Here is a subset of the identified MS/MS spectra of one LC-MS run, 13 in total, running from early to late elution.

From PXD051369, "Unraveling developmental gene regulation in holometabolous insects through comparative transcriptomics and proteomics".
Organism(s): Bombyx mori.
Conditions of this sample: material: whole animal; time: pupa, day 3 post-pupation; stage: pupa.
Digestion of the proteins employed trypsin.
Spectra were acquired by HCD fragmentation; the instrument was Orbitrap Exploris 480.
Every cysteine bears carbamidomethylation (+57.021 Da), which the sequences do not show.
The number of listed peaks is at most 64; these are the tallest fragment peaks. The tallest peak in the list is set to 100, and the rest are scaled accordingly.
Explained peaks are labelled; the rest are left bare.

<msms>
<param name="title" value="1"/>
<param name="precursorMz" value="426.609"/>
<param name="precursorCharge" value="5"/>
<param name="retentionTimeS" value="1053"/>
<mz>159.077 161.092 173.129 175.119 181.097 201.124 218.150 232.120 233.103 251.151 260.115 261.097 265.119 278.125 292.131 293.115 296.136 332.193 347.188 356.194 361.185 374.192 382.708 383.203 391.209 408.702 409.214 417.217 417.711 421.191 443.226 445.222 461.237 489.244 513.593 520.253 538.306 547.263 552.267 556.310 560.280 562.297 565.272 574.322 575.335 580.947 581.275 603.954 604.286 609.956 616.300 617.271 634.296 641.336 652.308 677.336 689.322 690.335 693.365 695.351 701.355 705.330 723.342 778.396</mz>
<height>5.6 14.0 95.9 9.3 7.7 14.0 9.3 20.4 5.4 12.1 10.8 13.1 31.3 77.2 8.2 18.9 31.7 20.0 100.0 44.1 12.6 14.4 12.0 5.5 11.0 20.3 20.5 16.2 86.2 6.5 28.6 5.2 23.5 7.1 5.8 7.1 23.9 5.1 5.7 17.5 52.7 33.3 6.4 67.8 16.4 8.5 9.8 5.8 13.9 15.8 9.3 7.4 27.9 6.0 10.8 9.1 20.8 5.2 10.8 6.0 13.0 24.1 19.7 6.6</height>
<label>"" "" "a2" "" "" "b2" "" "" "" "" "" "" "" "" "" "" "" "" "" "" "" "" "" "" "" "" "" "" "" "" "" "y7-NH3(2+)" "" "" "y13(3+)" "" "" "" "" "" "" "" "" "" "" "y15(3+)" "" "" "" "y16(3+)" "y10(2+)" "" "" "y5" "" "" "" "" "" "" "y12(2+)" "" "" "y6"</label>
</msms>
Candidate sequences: {"TVTSSDHGITSHQHTQQHK": "90%"}
Modifications: none

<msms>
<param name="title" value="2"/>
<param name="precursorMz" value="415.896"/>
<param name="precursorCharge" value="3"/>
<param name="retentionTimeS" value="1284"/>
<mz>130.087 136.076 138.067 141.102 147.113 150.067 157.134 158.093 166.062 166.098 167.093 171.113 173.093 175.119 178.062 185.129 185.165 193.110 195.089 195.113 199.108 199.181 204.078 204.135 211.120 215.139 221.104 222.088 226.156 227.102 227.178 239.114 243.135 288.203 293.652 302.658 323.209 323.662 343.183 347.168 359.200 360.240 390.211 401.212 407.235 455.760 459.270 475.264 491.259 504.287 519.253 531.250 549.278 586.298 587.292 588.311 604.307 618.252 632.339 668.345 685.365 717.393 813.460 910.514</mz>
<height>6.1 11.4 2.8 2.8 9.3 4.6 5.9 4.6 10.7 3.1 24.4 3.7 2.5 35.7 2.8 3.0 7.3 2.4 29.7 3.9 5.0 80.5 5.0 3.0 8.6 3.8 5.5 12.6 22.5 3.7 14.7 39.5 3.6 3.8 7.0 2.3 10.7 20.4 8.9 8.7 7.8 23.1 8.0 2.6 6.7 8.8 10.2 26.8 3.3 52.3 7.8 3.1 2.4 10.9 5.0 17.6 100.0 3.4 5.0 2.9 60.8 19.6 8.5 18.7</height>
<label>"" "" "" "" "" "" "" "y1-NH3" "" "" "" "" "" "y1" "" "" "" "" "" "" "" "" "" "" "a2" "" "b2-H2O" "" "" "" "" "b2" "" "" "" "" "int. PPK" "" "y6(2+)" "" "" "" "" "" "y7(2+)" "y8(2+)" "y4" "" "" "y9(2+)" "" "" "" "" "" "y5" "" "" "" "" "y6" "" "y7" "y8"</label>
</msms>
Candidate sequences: {"THPPKPEVGQR": "99%"}
Modifications: none

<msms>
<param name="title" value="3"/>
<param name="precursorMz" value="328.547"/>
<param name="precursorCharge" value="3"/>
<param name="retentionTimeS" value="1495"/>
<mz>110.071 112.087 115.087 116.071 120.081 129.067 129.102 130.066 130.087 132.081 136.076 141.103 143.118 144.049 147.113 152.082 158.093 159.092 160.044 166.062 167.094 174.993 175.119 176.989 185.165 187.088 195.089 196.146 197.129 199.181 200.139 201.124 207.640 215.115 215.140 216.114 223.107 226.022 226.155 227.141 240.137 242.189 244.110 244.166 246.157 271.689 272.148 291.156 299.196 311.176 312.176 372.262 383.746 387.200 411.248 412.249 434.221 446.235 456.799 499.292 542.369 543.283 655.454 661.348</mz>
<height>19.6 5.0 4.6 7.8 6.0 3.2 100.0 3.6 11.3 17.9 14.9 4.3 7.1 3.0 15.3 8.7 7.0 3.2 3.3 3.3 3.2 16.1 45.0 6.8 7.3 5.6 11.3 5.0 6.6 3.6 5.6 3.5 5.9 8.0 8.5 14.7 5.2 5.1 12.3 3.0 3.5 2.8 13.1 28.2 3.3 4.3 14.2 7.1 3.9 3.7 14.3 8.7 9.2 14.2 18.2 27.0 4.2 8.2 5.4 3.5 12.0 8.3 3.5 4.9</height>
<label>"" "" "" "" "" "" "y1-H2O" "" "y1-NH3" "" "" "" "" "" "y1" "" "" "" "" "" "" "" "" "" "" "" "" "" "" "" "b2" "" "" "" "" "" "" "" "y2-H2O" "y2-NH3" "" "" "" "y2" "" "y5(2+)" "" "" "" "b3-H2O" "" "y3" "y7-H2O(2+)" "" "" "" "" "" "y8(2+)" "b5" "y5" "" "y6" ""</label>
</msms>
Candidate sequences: {"AKELGLKPK": "99%"}
Modifications: none

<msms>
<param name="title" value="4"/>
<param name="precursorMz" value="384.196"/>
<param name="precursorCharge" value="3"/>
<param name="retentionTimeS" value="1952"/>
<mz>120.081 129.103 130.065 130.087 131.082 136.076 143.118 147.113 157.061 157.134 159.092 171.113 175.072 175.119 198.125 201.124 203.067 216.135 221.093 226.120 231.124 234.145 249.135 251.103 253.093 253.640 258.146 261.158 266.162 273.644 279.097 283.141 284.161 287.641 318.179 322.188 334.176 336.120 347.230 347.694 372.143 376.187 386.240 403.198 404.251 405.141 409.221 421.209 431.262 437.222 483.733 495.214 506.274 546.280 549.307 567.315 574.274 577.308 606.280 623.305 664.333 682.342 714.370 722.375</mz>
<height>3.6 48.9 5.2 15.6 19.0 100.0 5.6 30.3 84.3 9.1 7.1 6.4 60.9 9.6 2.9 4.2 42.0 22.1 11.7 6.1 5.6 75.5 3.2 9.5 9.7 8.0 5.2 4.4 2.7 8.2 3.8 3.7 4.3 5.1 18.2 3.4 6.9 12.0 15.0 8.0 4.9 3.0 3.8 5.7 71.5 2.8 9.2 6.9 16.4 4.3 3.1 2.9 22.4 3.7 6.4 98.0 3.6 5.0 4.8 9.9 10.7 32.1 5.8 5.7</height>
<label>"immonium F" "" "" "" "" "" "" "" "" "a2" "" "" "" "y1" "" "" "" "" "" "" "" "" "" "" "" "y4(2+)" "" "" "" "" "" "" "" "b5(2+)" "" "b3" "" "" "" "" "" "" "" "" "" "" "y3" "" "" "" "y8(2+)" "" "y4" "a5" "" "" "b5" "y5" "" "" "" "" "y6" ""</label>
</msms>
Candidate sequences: {"ALHDHAPSFR": "90%"}
Modifications: none

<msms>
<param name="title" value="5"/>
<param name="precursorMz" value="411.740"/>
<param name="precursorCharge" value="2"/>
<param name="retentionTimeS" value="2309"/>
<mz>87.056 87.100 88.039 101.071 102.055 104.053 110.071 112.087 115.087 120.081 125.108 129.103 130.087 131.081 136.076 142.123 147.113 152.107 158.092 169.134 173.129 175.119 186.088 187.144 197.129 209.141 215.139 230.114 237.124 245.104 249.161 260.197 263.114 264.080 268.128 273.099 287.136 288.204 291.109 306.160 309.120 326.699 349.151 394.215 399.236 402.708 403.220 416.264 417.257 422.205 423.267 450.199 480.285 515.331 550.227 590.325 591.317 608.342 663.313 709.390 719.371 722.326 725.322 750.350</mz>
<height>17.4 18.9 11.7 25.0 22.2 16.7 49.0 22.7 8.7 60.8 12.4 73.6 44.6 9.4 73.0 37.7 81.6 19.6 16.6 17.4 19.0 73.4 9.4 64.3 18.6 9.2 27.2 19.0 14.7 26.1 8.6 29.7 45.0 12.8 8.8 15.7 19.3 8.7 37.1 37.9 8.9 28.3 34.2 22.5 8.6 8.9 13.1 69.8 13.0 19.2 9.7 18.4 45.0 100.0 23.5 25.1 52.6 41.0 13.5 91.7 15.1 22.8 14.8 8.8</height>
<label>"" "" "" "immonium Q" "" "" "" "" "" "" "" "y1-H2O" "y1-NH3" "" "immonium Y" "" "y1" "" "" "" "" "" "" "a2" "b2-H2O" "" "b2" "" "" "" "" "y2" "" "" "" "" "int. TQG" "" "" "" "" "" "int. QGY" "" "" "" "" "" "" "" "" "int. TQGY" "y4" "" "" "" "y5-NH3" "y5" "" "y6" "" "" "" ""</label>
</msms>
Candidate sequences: {"LTQGYIK": "99%"}
Modifications: none

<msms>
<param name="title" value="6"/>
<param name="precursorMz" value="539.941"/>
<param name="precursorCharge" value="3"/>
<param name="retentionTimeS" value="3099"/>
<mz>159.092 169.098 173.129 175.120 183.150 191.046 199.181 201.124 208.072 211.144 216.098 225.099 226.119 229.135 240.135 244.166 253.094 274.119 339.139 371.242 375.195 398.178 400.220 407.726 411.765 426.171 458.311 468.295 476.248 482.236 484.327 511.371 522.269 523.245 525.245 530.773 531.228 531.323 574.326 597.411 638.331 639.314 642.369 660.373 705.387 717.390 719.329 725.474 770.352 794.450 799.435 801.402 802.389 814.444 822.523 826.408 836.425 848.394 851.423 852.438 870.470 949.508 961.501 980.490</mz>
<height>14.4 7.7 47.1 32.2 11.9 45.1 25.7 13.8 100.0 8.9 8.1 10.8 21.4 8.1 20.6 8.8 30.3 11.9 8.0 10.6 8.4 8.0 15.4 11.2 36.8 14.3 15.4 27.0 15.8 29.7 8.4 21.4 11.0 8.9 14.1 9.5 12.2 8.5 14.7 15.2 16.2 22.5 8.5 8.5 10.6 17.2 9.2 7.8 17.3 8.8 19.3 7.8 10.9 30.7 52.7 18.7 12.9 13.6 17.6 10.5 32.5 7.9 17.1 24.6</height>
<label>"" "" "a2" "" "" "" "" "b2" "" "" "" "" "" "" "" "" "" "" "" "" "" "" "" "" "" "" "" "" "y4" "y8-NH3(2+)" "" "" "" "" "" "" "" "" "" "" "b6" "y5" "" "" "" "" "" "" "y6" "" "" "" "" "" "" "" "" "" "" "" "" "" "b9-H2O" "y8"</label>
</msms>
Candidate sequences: {"LSSNHVPIMYTNNK": "90%"}
Modifications: none

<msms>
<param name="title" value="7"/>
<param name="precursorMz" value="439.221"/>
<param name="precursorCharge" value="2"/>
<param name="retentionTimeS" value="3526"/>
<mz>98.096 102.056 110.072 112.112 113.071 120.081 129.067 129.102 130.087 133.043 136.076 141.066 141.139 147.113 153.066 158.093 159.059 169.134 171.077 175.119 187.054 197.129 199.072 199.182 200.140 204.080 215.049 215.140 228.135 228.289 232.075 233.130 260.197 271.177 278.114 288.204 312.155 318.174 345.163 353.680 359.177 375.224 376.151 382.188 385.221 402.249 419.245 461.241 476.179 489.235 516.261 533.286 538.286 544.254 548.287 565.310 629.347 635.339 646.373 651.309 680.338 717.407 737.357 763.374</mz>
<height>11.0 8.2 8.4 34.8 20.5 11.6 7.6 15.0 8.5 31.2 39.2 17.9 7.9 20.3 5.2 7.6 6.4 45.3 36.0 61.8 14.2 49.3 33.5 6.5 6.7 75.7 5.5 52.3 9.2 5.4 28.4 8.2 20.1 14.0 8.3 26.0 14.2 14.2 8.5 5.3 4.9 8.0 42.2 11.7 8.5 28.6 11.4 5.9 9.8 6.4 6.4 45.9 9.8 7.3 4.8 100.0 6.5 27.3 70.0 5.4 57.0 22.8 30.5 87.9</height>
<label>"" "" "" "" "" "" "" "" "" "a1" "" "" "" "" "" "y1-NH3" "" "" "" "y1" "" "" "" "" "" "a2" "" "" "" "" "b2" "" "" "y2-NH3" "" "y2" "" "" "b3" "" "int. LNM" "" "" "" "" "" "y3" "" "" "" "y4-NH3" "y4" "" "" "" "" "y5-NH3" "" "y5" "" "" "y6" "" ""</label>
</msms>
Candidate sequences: {"CALNMLR": "99%"}
Modifications: only the fixed ones

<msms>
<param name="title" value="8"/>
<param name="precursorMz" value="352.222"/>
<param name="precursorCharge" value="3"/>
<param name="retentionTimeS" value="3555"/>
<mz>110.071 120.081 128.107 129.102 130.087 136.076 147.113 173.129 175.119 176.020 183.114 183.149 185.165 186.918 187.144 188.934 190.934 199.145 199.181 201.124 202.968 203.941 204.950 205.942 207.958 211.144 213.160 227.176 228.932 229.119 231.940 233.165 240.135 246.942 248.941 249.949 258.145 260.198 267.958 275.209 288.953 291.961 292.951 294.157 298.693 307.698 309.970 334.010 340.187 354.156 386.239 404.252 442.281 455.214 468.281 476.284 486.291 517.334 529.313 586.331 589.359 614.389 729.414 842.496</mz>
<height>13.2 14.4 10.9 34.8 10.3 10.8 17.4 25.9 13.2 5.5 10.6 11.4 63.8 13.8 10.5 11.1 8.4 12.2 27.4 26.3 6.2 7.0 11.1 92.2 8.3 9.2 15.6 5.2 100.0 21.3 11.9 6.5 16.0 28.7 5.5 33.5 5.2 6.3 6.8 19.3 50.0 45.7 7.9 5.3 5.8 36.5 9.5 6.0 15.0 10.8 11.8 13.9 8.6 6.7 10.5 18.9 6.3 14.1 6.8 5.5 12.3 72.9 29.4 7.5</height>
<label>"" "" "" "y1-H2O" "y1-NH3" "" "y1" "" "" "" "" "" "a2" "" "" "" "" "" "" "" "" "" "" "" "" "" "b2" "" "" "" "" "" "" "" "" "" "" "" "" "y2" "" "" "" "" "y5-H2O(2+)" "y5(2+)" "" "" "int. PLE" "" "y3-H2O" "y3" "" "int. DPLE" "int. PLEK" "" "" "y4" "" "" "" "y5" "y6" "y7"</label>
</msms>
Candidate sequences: {"VIIDPLEKK": "99%"}
Modifications: none

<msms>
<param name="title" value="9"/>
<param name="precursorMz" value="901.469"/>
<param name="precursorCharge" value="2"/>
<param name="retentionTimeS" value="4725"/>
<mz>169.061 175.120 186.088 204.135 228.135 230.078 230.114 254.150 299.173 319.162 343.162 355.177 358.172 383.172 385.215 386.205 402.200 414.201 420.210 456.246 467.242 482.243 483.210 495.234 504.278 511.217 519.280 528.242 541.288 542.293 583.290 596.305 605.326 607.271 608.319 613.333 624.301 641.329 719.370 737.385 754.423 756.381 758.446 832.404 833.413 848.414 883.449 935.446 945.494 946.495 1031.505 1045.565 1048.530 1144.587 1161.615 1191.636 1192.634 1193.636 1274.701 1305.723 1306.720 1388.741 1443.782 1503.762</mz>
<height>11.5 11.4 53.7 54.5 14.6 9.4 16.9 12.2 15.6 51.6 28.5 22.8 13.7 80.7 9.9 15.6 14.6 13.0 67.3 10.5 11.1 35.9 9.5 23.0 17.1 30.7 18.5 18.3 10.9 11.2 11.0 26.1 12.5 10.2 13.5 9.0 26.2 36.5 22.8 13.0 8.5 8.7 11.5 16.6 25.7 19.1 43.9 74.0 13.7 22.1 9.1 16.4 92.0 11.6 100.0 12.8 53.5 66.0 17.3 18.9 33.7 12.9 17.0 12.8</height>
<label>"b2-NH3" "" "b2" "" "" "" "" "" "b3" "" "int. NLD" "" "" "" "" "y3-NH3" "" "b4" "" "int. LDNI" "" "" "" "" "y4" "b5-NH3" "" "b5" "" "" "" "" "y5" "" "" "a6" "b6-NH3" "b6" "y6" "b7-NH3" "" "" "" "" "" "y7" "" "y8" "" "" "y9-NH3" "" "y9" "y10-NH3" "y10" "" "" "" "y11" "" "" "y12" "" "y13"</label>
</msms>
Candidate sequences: {"ANLDNIILSENTTQQK": "99%"}
Modifications: none
Apparently also in the isolation window: TQQHIFVLGQGGFGGPR, charge 2, m/z 899.97; its peaks: 175.120 -> y1, 230.114 -> b2, 358.172 -> b3, 495.234 -> b4, 608.319 -> b5, 832.404 -> y9, 945.494 -> y10, 1191.636 -> y12

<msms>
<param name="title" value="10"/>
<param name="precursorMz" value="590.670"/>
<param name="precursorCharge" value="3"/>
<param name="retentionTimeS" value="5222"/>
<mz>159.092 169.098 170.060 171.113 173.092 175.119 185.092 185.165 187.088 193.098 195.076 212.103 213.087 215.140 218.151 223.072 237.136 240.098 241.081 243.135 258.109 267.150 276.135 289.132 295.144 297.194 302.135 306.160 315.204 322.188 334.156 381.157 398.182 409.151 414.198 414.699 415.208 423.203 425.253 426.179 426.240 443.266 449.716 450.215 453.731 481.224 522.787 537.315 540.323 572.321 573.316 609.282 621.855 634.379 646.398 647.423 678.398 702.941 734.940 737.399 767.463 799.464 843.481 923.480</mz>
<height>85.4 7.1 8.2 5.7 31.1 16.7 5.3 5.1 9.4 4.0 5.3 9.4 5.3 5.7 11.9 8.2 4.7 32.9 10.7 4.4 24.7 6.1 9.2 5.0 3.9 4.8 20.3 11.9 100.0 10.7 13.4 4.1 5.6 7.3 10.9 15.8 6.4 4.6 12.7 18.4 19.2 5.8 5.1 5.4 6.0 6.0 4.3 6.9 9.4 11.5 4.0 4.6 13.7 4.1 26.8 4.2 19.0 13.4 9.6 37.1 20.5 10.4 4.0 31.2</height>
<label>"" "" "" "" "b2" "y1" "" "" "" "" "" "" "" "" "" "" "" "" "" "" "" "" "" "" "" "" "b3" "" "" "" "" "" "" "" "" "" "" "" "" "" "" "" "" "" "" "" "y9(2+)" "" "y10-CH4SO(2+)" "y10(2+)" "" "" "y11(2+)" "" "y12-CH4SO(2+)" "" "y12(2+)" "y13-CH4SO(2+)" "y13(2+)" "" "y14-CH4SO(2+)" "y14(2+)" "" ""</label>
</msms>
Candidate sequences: {"TAEILVVAIGRPEM[Oxidation]VR": "90%"}
Modifications: oxidation on M14
Apparently also in the isolation window: EQWFFQPAK, charge 2, m/z 590.79; its peaks: 218.151 -> y2, 258.109 -> b2, 315.204 -> y3, 443.266 -> y4, 737.399 -> y6, 923.480 -> y7

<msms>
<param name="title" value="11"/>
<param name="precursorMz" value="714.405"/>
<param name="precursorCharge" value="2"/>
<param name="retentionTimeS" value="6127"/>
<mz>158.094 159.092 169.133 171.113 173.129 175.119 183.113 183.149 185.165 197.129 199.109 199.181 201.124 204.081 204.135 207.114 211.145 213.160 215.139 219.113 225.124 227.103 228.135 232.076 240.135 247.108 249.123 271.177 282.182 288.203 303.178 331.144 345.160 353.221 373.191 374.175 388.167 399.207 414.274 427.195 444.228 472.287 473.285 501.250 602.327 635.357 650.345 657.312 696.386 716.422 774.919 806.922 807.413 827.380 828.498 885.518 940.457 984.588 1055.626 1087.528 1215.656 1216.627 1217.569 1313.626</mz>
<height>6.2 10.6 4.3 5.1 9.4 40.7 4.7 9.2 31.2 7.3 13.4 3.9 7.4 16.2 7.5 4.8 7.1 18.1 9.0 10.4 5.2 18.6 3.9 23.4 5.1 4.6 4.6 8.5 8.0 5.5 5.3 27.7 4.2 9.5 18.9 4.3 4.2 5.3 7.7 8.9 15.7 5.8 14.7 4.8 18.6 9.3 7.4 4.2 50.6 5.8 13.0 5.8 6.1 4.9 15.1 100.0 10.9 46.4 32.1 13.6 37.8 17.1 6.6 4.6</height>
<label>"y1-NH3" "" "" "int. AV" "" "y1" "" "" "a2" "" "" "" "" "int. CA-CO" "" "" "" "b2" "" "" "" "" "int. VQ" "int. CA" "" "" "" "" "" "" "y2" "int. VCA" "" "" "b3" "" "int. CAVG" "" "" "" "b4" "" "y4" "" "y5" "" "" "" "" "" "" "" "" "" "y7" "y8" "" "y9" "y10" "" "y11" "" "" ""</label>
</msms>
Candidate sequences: {"LVCAVGLLEAVQR": "99%"}
Modifications: only the fixed ones

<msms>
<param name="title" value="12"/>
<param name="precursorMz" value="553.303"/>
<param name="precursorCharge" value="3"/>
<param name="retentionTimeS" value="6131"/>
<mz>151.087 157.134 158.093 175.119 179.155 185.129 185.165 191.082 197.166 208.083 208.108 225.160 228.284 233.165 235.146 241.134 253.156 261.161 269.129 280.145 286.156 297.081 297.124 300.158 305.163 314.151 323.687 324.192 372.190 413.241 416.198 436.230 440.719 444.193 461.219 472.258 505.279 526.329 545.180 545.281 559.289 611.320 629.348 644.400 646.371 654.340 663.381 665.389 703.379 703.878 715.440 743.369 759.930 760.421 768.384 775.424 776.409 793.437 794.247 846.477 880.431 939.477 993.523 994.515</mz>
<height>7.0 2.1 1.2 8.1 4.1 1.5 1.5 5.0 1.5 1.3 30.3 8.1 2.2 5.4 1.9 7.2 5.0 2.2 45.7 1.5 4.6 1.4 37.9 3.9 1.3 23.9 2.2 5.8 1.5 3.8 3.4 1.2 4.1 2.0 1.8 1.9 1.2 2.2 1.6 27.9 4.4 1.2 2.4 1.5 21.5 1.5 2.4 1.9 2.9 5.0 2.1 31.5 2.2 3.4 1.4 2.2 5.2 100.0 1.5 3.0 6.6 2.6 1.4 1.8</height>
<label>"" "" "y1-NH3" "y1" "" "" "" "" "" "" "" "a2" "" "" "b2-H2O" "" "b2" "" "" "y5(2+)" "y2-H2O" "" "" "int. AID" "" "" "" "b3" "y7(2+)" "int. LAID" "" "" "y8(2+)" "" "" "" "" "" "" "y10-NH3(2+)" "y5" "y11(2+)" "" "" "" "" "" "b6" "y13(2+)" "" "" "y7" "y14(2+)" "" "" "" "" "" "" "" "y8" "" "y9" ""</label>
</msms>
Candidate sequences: {"[Acetyl]-PLAIDLLHPSPASER": "99%"}
Modifications: acetylation on the N-terminus

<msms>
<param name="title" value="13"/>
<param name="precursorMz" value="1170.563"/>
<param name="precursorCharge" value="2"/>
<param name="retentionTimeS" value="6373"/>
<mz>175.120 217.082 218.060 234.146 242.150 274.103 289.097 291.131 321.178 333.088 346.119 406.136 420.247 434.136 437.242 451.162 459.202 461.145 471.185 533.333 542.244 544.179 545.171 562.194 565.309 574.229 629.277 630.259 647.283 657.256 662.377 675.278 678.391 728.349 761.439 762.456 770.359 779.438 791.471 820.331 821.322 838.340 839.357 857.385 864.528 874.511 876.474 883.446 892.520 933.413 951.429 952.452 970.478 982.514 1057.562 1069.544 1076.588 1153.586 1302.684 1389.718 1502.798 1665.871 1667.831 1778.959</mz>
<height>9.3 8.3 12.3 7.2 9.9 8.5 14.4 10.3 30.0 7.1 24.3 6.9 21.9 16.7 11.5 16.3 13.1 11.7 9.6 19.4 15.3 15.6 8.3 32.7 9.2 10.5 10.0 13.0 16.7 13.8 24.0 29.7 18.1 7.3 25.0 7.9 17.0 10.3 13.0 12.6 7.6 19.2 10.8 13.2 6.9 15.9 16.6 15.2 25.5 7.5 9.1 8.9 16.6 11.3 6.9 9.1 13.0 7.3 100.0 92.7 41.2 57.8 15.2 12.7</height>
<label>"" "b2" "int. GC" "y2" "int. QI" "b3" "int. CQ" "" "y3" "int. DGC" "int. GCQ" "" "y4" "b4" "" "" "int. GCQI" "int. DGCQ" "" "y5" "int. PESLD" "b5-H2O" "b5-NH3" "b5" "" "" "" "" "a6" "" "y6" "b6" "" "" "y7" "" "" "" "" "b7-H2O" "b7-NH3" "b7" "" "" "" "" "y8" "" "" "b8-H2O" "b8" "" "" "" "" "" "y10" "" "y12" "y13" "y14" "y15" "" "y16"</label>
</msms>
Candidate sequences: {"TDGCQIYLSPESLDVEIVSSK": "99%"}
Modifications: only the fixed ones